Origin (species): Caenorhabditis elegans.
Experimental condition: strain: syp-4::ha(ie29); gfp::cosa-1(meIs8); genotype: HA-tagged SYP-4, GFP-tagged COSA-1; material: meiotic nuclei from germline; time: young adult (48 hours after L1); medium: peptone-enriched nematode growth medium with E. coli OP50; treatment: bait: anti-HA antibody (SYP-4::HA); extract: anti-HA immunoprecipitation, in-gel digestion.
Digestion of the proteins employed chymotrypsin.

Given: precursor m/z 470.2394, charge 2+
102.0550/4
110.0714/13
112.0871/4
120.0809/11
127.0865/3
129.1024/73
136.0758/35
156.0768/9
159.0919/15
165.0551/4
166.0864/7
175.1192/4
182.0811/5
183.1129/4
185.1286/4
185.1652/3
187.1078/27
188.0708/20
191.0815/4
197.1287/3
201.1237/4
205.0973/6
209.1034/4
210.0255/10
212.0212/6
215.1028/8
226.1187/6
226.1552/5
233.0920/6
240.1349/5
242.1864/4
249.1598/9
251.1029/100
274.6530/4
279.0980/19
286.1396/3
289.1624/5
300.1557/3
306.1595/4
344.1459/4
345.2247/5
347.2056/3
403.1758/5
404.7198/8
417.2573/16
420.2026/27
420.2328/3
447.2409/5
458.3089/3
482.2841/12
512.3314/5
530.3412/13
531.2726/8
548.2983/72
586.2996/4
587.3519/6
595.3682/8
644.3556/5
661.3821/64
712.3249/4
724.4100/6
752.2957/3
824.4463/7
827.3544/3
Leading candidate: DYLKNRM (confidence 0.99)
Protein: Nop domain-containing protein (nol-58, O45012); Taxon: Caenorhabditis elegans
Assigned peaks:
imm R-17 112.0871
imm Y 136.0758
internal LK 242.1864
a2 251.1029
y4(2+) 274.6530
b2 279.0980
y2 306.1595
y3-17 403.1758
y3 420.2026
internal LKNR 512.3314
y4-17 531.2726
y4 548.2983
y5-17 644.3556
y5 661.3821
y6 824.4463